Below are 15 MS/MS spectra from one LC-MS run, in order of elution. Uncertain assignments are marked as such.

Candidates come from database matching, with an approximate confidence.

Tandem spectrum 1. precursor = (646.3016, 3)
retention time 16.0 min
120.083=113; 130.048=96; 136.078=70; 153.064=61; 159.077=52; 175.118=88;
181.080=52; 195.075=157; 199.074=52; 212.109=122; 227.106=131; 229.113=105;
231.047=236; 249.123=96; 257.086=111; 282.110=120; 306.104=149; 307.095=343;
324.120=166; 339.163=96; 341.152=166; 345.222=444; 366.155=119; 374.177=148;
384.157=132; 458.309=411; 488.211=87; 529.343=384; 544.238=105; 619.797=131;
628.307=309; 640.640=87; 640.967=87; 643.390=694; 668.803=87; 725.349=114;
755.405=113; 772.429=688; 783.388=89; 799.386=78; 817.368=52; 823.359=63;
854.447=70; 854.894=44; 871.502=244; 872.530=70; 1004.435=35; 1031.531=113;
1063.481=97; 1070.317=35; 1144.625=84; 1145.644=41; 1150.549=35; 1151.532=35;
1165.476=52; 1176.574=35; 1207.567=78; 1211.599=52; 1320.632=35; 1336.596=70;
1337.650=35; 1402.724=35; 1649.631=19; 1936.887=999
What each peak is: 175.12 [y1] | 345.22 [y3] | 458.31 [y4] | 529.34 [y5] | 643.39 [y6] | 772.43 [y7] | 871.50 [y8] | 1336.60 [y10] | 668.80 [y10^2+] | 725.35 [y11^2+] | 341.15 [b3] | 488.21 [b4] | 1165.48 [b8] | 755.41 [y7-NH3] | 854.89 [y13-NH3^2+] | 195.08 [b2-NH3] | 324.12 [b3-NH3] | 1936.89 [prec] | 120.08 [F immonium]
Peptide matches:
1. NPEFLGC(gsh)VENALGIR | 85%

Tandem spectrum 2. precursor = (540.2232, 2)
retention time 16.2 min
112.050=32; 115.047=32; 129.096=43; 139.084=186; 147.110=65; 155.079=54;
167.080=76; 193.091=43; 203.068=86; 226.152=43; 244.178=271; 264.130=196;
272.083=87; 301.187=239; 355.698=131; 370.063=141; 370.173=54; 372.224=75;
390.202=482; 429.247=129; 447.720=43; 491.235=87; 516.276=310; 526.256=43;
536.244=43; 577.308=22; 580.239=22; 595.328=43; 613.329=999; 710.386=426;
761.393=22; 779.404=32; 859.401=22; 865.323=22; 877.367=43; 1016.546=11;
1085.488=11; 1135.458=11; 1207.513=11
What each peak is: 301.19 [y3] | 372.22 [y4] | 429.25 [y5] | 516.28 [y6] | 613.33 [y7] | 710.39 [y8] | 355.70 [y8^2+] | 877.37 [y9] | 203.07 [b2] | 370.06 [b3] | 595.33 [y7-H2O] | 779.40 [y9-H3PO4] | 390.20 [y9-H3PO4^2+] | 447.72 [y10-H3PO4^2+] | 272.08 [b3-H3PO4] | 491.24 [prec-H3PO4^2+] | 370.17 [PSGAG internal]
Peptide matches:
1. SDS(ph)PPSGAGPK | 99%

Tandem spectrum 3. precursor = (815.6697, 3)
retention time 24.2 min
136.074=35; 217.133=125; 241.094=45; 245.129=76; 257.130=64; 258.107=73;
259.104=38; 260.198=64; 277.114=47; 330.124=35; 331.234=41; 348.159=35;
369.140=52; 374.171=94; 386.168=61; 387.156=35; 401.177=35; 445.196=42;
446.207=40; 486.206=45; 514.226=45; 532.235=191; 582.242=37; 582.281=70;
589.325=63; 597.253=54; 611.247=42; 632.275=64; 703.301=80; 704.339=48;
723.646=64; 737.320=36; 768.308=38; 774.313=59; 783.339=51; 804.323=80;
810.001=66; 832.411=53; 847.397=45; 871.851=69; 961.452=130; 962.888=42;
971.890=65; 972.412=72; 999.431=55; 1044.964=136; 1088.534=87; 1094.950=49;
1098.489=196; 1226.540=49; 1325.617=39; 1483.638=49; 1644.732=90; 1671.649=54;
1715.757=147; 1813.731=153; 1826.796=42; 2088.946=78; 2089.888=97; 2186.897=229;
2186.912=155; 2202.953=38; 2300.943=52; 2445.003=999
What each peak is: 260.20 [y2] | 331.23 [y3] | 589.33 [y5] | 704.34 [y6] | 832.41 [y7] | 961.45 [y8] | 1098.49 [y9] | 1671.65 [y14] | 871.85 [y15^2+] | 1813.73 [y16] | 971.89 [y17^2+] | 2186.90 [y19] | 2300.94 [y20] | 259.10 [b3] | 632.28 [b6] | 703.30 [b7] | 1325.62 [y12-H3PO4] | 1644.73 [y15-H3PO4] | 1715.76 [y16-H3PO4] | 962.89 [y17-H2O^2+] | 2088.95 [y19-H3PO4] | 1044.96 [y19-H3PO4^2+] | 2202.95 [y20-H3PO4] | 241.09 [b3-H2O] | 486.21 [b5-NH3] | 810.00 [prec-NH3^3+] | 2445.00 [prec] | 348.16 [FEA internal] | 374.17 [PFE internal] | 446.21 [SNPF internal]
Peptide matches:
1. GSNPFEAATM(ox)GS(ph)THEQDEEALK | 55%
2. GSNPFEAAT(ph)M(ox)GSTHEQDEEALK | 35%
3. GSNPFEAATM(ox)GST(ph)HEQDEEALK | 10%

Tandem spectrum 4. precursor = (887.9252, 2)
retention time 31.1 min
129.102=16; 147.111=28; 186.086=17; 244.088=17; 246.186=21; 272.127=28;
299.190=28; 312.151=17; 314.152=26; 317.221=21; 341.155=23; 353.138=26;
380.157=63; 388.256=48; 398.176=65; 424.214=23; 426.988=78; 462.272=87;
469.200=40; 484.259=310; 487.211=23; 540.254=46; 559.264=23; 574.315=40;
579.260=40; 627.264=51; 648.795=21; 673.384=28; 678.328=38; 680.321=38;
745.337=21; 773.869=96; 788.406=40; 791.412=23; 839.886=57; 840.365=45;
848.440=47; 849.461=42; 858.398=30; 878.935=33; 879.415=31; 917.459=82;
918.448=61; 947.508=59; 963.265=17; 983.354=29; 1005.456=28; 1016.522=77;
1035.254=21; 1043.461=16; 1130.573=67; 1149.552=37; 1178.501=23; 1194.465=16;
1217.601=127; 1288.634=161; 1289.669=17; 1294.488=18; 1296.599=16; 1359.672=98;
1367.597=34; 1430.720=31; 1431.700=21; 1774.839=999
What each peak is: 147.11 [y1] | 246.19 [y2] | 317.22 [y3] | 388.26 [y4] | 574.32 [y6] | 673.38 [y7] | 788.41 [y8] | 917.46 [y9] | 1016.52 [y10] | 1130.57 [y11] | 1217.60 [y12] | 1288.63 [y13] | 1359.67 [y14] | 1430.72 [y15] | 487.21 [b6] | 858.40 [b10] | 129.10 [y1-H2O] | 469.20 [b6-H2O] | 627.26 [b8-H2O] | 878.94 [prec-H2O^2+] | 879.42 [prec-NH3^2+] | 1774.84 [prec]
Peptide matches:
1. Q(deam)AGSAAASNVEDVADAAVK | 99%

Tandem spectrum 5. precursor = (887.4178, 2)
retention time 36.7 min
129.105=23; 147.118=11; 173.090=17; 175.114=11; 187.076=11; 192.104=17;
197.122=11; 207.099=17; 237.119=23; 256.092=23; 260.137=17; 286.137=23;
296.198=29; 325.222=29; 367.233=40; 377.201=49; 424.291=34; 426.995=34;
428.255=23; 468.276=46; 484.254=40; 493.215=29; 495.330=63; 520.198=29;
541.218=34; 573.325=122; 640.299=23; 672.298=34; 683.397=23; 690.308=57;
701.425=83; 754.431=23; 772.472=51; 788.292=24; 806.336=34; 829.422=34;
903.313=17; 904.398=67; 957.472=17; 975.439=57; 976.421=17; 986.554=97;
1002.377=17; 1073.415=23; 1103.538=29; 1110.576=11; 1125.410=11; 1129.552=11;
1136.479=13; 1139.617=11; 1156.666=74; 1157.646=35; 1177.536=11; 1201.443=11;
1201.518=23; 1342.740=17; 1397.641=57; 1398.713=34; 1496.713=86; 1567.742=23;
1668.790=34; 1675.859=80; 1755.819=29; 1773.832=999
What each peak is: 207.10 [y2] | 377.20 [y4] | 573.33 [y6] | 701.43 [y7] | 986.55 [y10] | 1156.67 [y12] | 1342.74 [y14] | 788.29 [b7] | 903.31 [b8] | 1002.38 [b9] | 1073.42 [b10] | 1201.52 [b11] | 1397.64 [b13] | 1496.71 [b14] | 1567.74 [b15] | 1668.79 [b16] | 683.40 [y7-H2O] | 1139.62 [y12-NH3] | 520.20 [b5-H3PO4] | 690.31 [b7-H3PO4] | 904.40 [b9-H3PO4] | 975.44 [b10-H3PO4] | 1103.54 [b11-H3PO4] | 1398.71 [b14-H3PO4] | 1773.83 [prec] | 296.20 [PVV internal] | 325.22 [KPV internal] | 367.23 [PVVA internal] | 424.29 [KPVV internal]
Peptide matches:
1. T(ph)YSGEGLDVAKPVVATS | 70%
2. TYS(ph)GEGLDVAKPVVATS | 25%

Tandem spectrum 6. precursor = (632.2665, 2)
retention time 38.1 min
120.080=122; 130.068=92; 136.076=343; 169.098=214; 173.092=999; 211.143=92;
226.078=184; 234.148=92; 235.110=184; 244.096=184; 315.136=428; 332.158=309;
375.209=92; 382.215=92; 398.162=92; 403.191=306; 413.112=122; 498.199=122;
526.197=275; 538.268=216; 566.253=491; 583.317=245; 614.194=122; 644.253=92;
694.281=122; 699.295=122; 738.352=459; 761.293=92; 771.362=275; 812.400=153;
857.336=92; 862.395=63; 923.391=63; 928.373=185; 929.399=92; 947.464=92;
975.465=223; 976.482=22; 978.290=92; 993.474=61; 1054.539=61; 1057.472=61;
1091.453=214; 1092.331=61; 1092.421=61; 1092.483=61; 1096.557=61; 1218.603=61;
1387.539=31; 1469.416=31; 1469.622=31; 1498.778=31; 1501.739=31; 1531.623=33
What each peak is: 173.09 [y2] | 738.35 [y7] | 413.11 [b4] | 526.20 [b5] | 694.28 [b7] | 857.34 [b8] | 928.37 [b9] | 1091.45 [b10] | 244.10 [b3-H3PO4] | 315.14 [b4-H3PO4] | 993.47 [b10-H3PO4] | 498.20 [a5] | 169.10 [PA internal] | 211.14 [IP internal] | 235.11 [AY internal] | 136.08 [Y immonium]
Peptide matches:
1. SSS(ph)AIPAYAYPG | 45%
2. S(ph)SSAIPAYAYPG | 35%
3. SS(ph)SAIPAYAYPG | 15%

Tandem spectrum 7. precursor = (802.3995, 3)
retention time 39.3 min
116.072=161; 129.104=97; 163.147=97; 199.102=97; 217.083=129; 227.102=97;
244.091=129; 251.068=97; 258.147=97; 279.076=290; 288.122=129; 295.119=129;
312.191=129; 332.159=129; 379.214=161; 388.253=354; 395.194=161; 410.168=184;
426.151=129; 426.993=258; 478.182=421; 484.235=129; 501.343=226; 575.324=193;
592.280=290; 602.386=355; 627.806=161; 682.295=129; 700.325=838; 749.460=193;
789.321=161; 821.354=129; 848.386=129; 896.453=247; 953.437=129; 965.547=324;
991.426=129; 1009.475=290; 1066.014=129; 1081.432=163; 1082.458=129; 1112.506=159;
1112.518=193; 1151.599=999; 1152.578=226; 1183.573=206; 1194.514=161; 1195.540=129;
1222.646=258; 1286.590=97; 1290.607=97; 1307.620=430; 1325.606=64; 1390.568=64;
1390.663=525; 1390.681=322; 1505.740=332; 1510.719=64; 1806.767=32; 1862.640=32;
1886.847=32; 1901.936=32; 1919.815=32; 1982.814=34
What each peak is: 388.25 [y3] | 501.34 [y4] | 602.39 [y5] | 749.46 [y6] | 965.55 [y8] | 1151.60 [y10] | 1222.65 [y11] | 700.33 [b8] | 896.45 [b10] | 1112.52 [b12] | 1183.57 [b13] | 592.28 [b13^2+] | 627.81 [b14^2+] | 1009.48 [b21^2+] | 1066.01 [b22^2+] | 129.10 [y1-H2O] | 258.15 [y2-NH3] | 1390.68 [y13-H2O] | 1886.85 [b20-H2O] | 217.08 [TD internal] | 288.12 [TDA internal]
Peptide matches:
1. AAGKGEDAPVTDAAGEDTFTIIQK | 90%

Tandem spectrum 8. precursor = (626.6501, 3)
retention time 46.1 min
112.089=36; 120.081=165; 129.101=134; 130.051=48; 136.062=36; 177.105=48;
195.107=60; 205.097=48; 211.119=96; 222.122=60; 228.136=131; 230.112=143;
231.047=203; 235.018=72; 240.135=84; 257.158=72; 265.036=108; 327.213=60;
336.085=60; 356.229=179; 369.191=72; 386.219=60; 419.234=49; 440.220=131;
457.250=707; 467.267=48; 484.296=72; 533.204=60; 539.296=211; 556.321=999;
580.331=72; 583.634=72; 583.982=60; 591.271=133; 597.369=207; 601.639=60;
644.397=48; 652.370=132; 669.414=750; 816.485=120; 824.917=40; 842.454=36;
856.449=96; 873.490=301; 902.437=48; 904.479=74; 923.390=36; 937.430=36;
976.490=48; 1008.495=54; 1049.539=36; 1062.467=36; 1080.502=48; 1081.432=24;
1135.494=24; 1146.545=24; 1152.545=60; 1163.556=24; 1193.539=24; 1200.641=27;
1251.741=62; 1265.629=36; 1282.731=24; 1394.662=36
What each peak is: 230.11 [y2] | 386.22 [y3] | 457.25 [y4] | 556.32 [y5] | 669.41 [y6] | 816.49 [y7] | 873.49 [y8] | 1394.66 [y10] | 257.16 [b2] | 356.23 [b3] | 484.30 [b4] | 597.37 [b5] | 1062.47 [b7] | 824.92 [b12^2+] | 369.19 [y3-NH3] | 440.22 [y4-NH3] | 539.30 [y5-NH3] | 652.37 [y6-NH3] | 240.14 [b2-NH3] | 467.27 [b4-NH3] | 205.10 [GF internal] | 228.14 [QV internal] | 327.21 [VAR internal] | 120.08 [F immonium]
Peptide matches:
1. KQVQIC(gsh)GFLVARPN | 85%

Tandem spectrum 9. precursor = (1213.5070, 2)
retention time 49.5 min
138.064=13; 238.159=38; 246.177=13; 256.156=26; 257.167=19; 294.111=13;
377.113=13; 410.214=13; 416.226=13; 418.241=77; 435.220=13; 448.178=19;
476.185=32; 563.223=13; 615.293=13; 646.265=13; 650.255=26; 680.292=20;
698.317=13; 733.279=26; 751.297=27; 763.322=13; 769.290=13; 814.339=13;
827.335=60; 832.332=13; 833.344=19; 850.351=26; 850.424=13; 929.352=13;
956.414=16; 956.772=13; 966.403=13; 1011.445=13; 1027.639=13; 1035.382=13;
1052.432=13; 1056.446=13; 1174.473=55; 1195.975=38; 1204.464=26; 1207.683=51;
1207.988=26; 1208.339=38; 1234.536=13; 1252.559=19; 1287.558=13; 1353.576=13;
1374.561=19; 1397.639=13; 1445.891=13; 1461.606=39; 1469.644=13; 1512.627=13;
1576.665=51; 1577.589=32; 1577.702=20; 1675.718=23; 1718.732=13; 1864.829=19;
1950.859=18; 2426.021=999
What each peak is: 246.18 [y2] | 827.34 [y7] | 1174.47 [y10] | 1287.56 [y11] | 1461.61 [y13] | 1576.67 [y14] | 1675.72 [y15] | 1950.86 [y18] | 377.11 [b3] | 476.19 [b4] | 563.22 [b5] | 650.26 [b6] | 751.30 [b7] | 850.35 [b8] | 1052.43 [b10] | 1252.56 [b12] | 1353.58 [b13] | 1397.64 [y13-CH4SO] | 733.28 [b7-H2O] | 1234.54 [b12-H2O] | 2426.02 [prec]
Peptide matches:
1. C(cam)TDVSSTVDSSLTM(ox)VMGDDM(diox)VK | 40%
2. C(cam)TDVSSTVDSSLTM(ox)VM(diox)GDDMVK | 30%
3. C(cam)TDVSSTVDSSLTMVM(diox)GDDM(ox)VK | 15%

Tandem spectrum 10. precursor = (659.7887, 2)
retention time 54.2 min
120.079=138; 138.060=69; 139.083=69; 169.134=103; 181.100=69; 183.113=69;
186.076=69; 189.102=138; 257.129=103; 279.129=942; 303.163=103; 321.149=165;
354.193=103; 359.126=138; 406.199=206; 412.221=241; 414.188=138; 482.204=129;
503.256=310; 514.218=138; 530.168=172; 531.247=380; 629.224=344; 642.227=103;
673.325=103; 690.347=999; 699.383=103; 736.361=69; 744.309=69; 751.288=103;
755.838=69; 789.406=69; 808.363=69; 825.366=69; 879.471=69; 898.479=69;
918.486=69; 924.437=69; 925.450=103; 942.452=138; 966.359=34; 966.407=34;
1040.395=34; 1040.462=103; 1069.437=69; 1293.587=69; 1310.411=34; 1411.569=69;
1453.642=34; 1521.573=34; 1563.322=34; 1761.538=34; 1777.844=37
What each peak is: 279.13 [y2] | 690.35 [y6] | 789.41 [y7] | 530.17 [b4] | 629.22 [b5] | 825.37 [b7] | 1040.46 [b9] | 673.33 [y6-NH3] | 531.25 [b5-H3PO4] | 942.45 [b9-H3PO4] | 412.22 [SQVP internal] | 120.08 [F immonium]
Peptide matches:
1. S(ph)FSQVPVTNPY | 15%
2. SFS(ph)QVPVTNPY | 10%

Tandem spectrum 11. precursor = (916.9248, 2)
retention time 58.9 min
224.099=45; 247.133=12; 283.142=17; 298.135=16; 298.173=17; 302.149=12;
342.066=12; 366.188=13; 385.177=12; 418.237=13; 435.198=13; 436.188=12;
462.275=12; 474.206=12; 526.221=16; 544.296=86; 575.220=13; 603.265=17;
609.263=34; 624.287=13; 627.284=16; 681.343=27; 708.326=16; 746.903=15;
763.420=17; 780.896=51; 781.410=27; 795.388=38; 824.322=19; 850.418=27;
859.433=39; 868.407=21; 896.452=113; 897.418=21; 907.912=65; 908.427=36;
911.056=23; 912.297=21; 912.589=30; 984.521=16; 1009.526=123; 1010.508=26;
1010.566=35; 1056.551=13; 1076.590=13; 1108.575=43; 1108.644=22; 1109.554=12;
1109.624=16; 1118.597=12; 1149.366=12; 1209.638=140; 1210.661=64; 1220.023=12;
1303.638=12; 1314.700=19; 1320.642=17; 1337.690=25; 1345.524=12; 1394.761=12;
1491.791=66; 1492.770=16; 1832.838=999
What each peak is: 247.13 [y2] | 544.30 [y5] | 681.34 [y6] | 795.39 [y7] | 896.45 [y8] | 1009.53 [y9] | 1209.64 [y11] | 1337.69 [y12] | 1491.79 [y14] | 342.07 [b3] | 824.32 [b8] | 850.42 [b16^2+] | 780.90 [y15-H3PO4^2+] | 526.22 [b6-H3PO4] | 627.28 [b7-H3PO4] | 907.91 [prec-H2O^2+] | 908.43 [prec-NH3^2+] | 1832.84 [prec] | 283.14 [PGQ internal] | 298.17 [PSL internal]
Peptide matches:
1. SSS(ph)PGQTVLTNHPSLLD | 90%
2. S(ph)SSPGQTVLTNHPSLLD | 5%

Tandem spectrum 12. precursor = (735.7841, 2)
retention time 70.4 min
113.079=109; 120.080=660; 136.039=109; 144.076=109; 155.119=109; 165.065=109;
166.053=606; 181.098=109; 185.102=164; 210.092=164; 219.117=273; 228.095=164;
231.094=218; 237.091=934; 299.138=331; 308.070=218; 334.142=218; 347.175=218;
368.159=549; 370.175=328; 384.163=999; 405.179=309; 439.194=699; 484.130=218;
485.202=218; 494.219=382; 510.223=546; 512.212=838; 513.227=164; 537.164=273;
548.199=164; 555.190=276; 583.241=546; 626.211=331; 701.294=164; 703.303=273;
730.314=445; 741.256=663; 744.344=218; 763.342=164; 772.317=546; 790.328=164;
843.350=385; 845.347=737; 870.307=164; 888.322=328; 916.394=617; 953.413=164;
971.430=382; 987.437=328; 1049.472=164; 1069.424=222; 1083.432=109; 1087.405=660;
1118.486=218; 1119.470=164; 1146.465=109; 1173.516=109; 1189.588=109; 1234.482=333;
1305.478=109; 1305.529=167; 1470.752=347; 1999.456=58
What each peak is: 166.05 [y1] | 237.09 [y2] | 384.16 [y3] | 512.21 [y4] | 730.31 [y6] | 845.35 [y7] | 916.39 [y8] | 987.44 [y9] | 555.19 [b6] | 626.21 [b7] | 741.26 [b8] | 888.32 [b9] | 1087.41 [b11] | 1234.48 [b12] | 1305.53 [b13] | 228.10 [b3-H3PO4] | 308.07 [b3-H2O] | 299.14 [b4-H3PO4] | 537.16 [b6-H2O] | 790.33 [b9-H3PO4] | 870.31 [b9-H2O] | 334.14 [ADF internal] | 347.18 [FAQ internal] | 405.18 [AADF internal] | 120.08 [F immonium]
Peptide matches:
1. ASS(ph)ASAADFAQFAM(ox) | 70%
2. AS(ph)SASAADFAQFAM(ox) | 30%

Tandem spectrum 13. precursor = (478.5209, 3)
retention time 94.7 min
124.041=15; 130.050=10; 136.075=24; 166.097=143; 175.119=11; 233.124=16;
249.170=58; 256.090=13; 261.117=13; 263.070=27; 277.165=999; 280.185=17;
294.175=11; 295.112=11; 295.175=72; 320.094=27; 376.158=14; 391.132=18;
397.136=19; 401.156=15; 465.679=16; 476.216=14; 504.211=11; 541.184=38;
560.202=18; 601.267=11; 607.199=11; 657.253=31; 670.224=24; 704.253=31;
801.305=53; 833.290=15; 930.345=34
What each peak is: 175.12 [y1] | 670.22 [y3] | 833.29 [y4] | 930.35 [y5] | 465.68 [y5^2+] | 391.13 [b4] | 504.21 [b5] | 601.27 [b6] | 476.22 [a5] | 136.08 [Y immonium]
Peptide matches:
1. AGM(ox)DLPYSC(gsh)R | 40%

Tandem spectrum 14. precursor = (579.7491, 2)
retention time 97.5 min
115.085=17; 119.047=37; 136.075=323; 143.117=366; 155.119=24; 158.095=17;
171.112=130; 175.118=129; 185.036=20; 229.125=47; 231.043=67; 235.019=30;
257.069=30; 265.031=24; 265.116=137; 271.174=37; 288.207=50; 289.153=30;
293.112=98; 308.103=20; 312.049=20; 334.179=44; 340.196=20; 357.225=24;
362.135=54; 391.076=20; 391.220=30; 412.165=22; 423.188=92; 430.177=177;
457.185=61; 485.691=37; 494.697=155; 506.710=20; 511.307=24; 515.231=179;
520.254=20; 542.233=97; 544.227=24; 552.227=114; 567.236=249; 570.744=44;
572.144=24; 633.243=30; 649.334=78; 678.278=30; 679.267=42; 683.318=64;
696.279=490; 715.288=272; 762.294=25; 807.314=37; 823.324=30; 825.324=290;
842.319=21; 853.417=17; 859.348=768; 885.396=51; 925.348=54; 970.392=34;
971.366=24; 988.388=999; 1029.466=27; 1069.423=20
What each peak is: 175.12 [y1] | 288.21 [y2] | 696.28 [y3] | 825.32 [y4] | 988.39 [y5] | 494.70 [y5^2+] | 544.23 [y6^2+] | 171.11 [b2] | 334.18 [b3] | 158.10 [y1-NH3] | 271.17 [y2-NH3] | 679.27 [y3-NH3] | 807.31 [y4-H2O] | 970.39 [y5-H2O] | 971.37 [y5-NH3] | 485.69 [y5-H2O^2+] | 1069.42 [y6-H2O] | 143.12 [a2] | 570.74 [prec-H2O^2+] | 265.12 [YE-CO internal] | 293.11 [YE internal] | 136.08 [Y immonium]
Peptide matches:
1. AVYEC(gsh)LR | 90%

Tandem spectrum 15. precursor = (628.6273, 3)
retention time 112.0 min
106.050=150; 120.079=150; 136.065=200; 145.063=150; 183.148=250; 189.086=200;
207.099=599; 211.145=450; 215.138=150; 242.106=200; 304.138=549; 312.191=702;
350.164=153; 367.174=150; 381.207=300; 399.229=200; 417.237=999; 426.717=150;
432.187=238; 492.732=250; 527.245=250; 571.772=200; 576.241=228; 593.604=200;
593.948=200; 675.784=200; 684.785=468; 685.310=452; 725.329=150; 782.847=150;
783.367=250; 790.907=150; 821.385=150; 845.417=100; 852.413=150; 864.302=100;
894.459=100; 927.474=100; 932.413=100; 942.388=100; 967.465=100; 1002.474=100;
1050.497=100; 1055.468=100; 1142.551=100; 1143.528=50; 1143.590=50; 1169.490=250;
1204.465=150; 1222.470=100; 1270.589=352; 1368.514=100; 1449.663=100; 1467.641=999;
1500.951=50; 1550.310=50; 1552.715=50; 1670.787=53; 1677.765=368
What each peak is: 106.05 [y1] | 207.10 [y2] | 417.24 [y4] | 1169.49 [b10] | 684.79 [b12^2+] | 1467.64 [b13] | 782.85 [b14^2+] | 1677.77 [b15] | 189.09 [y2-H2O] | 399.23 [y4-H2O] | 304.14 [b3-H3PO4] | 432.19 [b7-H2O^2+] | 492.73 [b9-H3PO4^2+] | 576.24 [b10-H2O^2+] | 1142.55 [b11-H3PO4] | 571.77 [b11-H3PO4^2+] | 1270.59 [b12-H3PO4] | 675.78 [b12-H2O^2+] | 725.33 [b13-H2O^2+] | 183.15 [PL-CO internal] | 211.15 [PL internal] | 215.14 [TL internal] | 312.19 [PLT internal] | 367.17 [QHT internal]
Peptide matches:
1. S(ph)PHQHTLSNSAQVPLTS | 80%
2. SPHQHTLSNS(ph)AQVPLTS | 10%
3. SPHQHTLS(ph)NSAQVPLTS | 5%

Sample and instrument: The sample: organism: Physcomitrella patens. The proteins had been digested by trypsin. Measurements were performed with TripleTOF 5600 as the instrument.